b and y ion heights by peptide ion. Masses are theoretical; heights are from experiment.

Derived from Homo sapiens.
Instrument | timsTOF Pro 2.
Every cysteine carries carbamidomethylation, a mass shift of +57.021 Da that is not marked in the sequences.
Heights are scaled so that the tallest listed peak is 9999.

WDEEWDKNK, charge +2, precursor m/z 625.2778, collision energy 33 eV
1063.469 / 9999 <y8>
746.278 / 7094 <b5>
819.400 / 7031 <y6>
560.199 / 6064 <b4>
989.400 / 4775 <b7>
948.442 / 3291 <y7>
861.305 / 3161 <b6>
1103.443 / 3161 <b8>

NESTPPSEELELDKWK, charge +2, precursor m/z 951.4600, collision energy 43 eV
931.525 / 9999 <y7>
1470.747 / 8847 <y12>
244.093 / 8691 <b2>
432.173 / 7382 <b4>
576.314 / 7001 <y4>
1441.633 / 6078 <b13>
1213.522 / 5385 <b11>
818.441 / 5078 <y6>
1373.695 / 4768 <y11>
1060.567 / 4538 <y8>
1658.827 / 3383 <y14>
689.398 / 1538 <y5>

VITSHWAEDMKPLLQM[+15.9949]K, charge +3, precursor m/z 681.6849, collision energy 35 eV
660.339 / 9999 <y11(2+)>
724.378 / 8412 <b6>
1039.484 / 6030 <b9>
294.148 / 5839 <y2>
1170.525 / 5605 <b10>
795.415 / 5561 <b7>
821.908 / 5468 <y13(2+)>
535.291 / 5092 <y4>
698.340 / 5048 <b12(2+)>
915.948 / 5000 <y15(2+)>
753.378 / 4392 <y12(2+)>
865.424 / 4345 <y14(2+)>
538.298 / 4299 <b5>
401.239 / 4157 <b4>
745.428 / 2055 <y6>

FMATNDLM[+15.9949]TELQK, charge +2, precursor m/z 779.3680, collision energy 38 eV
279.116 / 9999 <b2>
517.298 / 9184 <y4>
765.381 / 8964 <y6>
1107.535 / 8222 <y9>
451.201 / 8075 <b4>
618.346 / 6371 <y5>
388.255 / 6147 <y3>
1208.583 / 5776 <y10>
350.153 / 5331 <b3>
993.492 / 4963 <y8>
1283.565 / 4519 <b11>
1279.620 / 4296 <y11>
878.465 / 4148 <y7>
1170.481 / 2964 <b10>
680.271 / 1926 <b6>

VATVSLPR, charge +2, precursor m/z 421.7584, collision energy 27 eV
672.404 / 9999 <y6>
472.288 / 9076 <y4>
571.356 / 7011 <y5>
743.441 / 6689 <y7>
571.345 / 2423 <b6>
272.172 / 1439 <y2>
272.160 / 1242 <b3>
385.256 / 1107 <y3>

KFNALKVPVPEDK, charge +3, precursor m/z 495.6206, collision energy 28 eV
684.356 / 9999 <y6>
783.425 / 5058 <y7>
488.235 / 4646 <y4>
587.304 / 4587 <y5>
801.498 / 3881 <b7>
1024.604 / 3823 <y9>
702.430 / 2824 <b6>

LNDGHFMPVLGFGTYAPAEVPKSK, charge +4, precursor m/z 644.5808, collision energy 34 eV
855.493 / 9999 <y8>
926.531 / 9452 <y9>
459.293 / 8900 <y4>
558.361 / 8720 <y5>
815.350 / 8656 <b7>
684.310 / 8598 <b6>
624.335 / 7074 <y12(2+)>
1011.472 / 6401 <b9>
1328.646 / 5488 <b12>
362.240 / 5302 <y3>
687.404 / 5244 <y6>
758.441 / 5122 <y7>
428.250 / 4267 <y8(2+)>
1089.594 / 3659 <y10>
343.161 / 2683 <b3>

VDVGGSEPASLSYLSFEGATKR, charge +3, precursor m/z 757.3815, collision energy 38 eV
371.193 / 9999 <b4>
314.171 / 9872 <b3>
686.367 / 9247 <y12(2+)>
729.883 / 9042 <y13(2+)>
1012.495 / 7123 <b11>
1028.521 / 6293 <y20(2+)>
813.928 / 6205 <y15(2+)>
475.299 / 6039 <y4>
921.965 / 5668 <y17(2+)>
765.402 / 5458 <y14(2+)>
899.411 / 5414 <b10>
878.449 / 5165 <y16(2+)>
404.262 / 4834 <y3>
644.289 / 4665 <b7>
661.363 / 4541 <y6>
978.987 / 4499 <y19(2+)>
303.214 / 4458 <y2>
895.463 / 4292 <y8>
532.320 / 3874 <y5>
950.476 / 3374 <y18(2+)>
1529.796 / 2666 <y14>
1008.547 / 2500 <y9>
1171.611 / 2417 <y10>
1258.643 / 2417 <y11>
1262.590 / 1666 <b13>
1086.034 / 417 <y21(2+)>

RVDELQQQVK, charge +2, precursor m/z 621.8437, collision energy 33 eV
371.204 / 9999 <b3>
1096.575 / 9999 <b9>
987.511 / 7572 <y8>
869.448 / 4926 <b7>
741.389 / 4558 <b6>
997.506 / 2573 <b8>
872.484 / 2206 <y7>
613.330 / 1911 <b5>

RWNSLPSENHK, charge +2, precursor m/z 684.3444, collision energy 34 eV
711.342 / 9999 <y6>
544.263 / 8920 <b4>
1084.517 / 6948 <b9>
754.399 / 4670 <b6>
657.347 / 3354 <b5>

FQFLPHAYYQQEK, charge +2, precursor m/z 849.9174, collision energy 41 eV
276.134 / 9999 <b2>
770.398 / 9999 <b6>
423.203 / 9262 <b3>
536.287 / 8310 <b4>
404.214 / 8085 <y3>
1167.562 / 7499 <b9>
1004.499 / 6762 <b8>
1163.548 / 5585 <y9>
929.436 / 5292 <y7>
1423.679 / 5146 <b11>
1295.621 / 5073 <b10>
1276.632 / 2868 <y10>

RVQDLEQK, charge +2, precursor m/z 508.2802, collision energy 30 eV
741.389 / 9999 <b6>
384.235 / 8110 <b3>
869.448 / 7675 <b7>
517.298 / 5082 <y4>
499.262 / 4755 <b4>
760.384 / 4702 <y6>
612.346 / 4433 <b5>